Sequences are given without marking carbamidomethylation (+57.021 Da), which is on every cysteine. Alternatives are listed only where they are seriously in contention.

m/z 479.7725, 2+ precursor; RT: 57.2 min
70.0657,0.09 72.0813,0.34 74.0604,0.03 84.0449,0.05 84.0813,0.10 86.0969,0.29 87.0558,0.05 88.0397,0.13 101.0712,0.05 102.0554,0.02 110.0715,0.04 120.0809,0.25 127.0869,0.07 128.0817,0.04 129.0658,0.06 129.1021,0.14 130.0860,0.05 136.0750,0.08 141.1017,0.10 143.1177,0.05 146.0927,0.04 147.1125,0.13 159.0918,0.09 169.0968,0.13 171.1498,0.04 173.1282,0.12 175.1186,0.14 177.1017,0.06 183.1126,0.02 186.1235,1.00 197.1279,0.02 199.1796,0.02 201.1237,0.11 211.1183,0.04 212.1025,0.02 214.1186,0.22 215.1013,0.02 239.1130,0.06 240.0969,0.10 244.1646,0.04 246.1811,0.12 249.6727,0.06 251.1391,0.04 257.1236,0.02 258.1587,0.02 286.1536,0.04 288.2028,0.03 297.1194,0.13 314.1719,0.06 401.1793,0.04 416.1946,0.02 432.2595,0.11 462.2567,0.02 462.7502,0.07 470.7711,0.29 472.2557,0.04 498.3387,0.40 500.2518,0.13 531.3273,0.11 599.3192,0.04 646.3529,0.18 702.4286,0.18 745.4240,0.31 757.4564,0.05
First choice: NVVDVWVK (99%)
Chemical formula: C45H71N11O12 | Matched intensity: 53% | Bonds covered: 6 of 7 | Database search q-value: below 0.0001 | Protein match: Cystathionine beta-synthase (100115316, A0A7M7GAW2) | Protein positions: 279-286 | Taxon: Nasonia vitripennis | Precursor neutral mass: 957.530 Da
Ion assignments: y1 at 147.11; y2 at 246.18; y3 at 432.26; y4 at 531.33; y5 at 646.35; y6 at 745.42; b2 at 214.12; y1-H2O at 129.10; y1-NH3 at 130.09; a1 at 87.06; a2 at 186.12; precursor-H2O^2 at 470.77; VD internal at 215.10; VW-CO internal at 258.16; VW internal at 286.15; VVD internal at 314.17; DVW internal at 401.18; VDVW internal at 500.25; V immonium at 72.08; K-NH3 immonium at 84.08; D immonium at 88.04; W immonium at 159.09

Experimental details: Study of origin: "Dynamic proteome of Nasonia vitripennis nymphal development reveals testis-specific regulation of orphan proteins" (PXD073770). This one is from Nasonia vitripennis. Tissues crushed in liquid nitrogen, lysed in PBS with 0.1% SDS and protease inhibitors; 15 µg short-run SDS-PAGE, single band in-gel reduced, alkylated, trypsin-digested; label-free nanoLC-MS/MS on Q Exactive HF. Enzymatic digestion was performed using trypsin. The instrument was Q Exactive HF.